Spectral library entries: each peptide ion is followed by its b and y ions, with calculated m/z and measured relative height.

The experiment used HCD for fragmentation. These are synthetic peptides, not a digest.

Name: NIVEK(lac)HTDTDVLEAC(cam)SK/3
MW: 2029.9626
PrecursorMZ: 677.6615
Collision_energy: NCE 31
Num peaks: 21
147.113 96 y1
228.134 100 b2
234.145 54 y2
297.631 16 y5(2+)
327.203 17 b3
354.173 7 y6(2+)
394.175 5 y3
447.738 4 b7(2+)
456.245 34 b4
461.221 7 y8(2+)
465.213 7 y4
511.745 14 y9(2+)
613.288 4 b10(2+)
662.823 7 b11(2+)
707.339 13 y6
719.365 9 b12(2+)
793.420 6 b6
819.404 5 b14(2+)
899.420 10 b15(2+)
921.435 6 y8
1225.570 7 b10

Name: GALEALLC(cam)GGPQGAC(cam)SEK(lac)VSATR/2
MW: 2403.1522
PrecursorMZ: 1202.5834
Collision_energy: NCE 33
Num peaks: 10
175.119 100 y1
242.150 36 b3
371.193 31 b4
434.236 81 y4
442.230 60 b5
555.314 30 b6
668.398 22 b7
949.495 18 y8
1519.717 24 y14
1576.738 20 y15

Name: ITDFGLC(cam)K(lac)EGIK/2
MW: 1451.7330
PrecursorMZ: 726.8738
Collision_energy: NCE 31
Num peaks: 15
147.113 2 y1
215.139 2 b2
260.197 1 y2
317.218 1 y3
330.166 1 b3
403.707 1 y6(2+)
446.261 1 y4
488.760 1 y8(2+)
534.256 1 b5
568.768 1 b9(2+)
619.808 1 y10(2+)
646.377 1 y5
647.340 100 b6
806.408 1 y6
976.513 1 y8

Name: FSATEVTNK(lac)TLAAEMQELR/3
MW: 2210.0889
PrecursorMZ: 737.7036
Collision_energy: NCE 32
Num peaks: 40
175.119 37 y1
209.126 1 y3(2+)
235.108 25 b2
273.156 1 y4(2+)
288.203 23 y2
306.145 3 b3
338.676 2 y5(2+)
407.193 6 b4
417.246 16 y3
438.716 3 y7(2+)
474.234 1 y8(2+)
525.759 7 b9(2+)
530.776 2 y9(2+)
536.235 14 b5
545.304 29 y4
576.283 5 b10(2+)
632.825 2 b11(2+)
635.304 13 b6
668.343 1 b12(2+)
676.345 49 y5
703.862 2 b13(2+)
736.351 6 b7
738.380 37 y12(2+)
768.383 1 b14(2+)
805.387 59 y6
833.903 1 b15(2+)
850.394 6 b8
876.424 90 y7
947.461 100 y8
962.454 3 b17(2+)
1032.518 3 y18(2+)
1050.510 3 b9
1060.546 34 y9
1151.558 8 b10
1161.593 25 y10
1264.642 1 b11
1335.679 1 b12
1361.709 3 y11
1475.752 1 y12
1576.800 1 y13